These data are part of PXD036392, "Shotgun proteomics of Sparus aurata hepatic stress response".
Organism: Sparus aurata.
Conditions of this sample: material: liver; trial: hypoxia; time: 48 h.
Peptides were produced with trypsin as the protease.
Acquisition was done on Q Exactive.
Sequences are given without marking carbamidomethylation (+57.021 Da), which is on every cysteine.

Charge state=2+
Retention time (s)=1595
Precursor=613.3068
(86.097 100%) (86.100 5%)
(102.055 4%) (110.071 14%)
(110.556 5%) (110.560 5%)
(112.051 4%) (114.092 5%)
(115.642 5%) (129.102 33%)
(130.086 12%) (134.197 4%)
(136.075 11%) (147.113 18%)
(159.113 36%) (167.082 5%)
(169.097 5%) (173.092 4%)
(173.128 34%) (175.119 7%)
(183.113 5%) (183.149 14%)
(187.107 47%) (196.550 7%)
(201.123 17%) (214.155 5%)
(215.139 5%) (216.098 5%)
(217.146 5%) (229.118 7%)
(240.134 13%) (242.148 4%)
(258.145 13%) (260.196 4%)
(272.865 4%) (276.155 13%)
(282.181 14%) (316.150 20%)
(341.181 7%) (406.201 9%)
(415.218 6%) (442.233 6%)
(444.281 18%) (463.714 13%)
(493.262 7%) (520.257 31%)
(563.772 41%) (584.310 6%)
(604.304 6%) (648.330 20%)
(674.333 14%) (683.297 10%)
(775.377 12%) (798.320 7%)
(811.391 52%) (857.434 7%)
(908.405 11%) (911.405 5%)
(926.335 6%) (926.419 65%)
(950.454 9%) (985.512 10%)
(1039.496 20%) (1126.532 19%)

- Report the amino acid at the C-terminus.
  That is lysine (K).

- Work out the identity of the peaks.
  immonium L/I 86.097
y7 926.419
y6 811.391
b2 187.107
y9²⁺ 563.772
a2 159.113
internal SL-CO 173.128
y1-H2O 129.102
y8²⁺ 520.257
y5 648.330
internal SLD 316.150
y8 1039.496
y9 1126.532
y1 147.113
internal SL 201.123
b3-H2O 282.181
y2-H2O 258.145
y7²⁺ 463.714
y2 276.155
y1-NH3 130.086
immonium Y 136.075
y7-H2O 908.405
b8 950.454
y6²⁺ 406.201
internal LD 229.118
parent-H2O²⁺ 604.304
b4 415.218
internal SL-H2O 183.113
b2-H2O 169.097
immonium E 102.055

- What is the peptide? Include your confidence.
    VSLDYSREEK (very strong)

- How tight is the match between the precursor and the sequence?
  From the calculated m/z, 613.3066, an error of +0.3 ppm follows.

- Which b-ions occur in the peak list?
  b2, b4 and b8.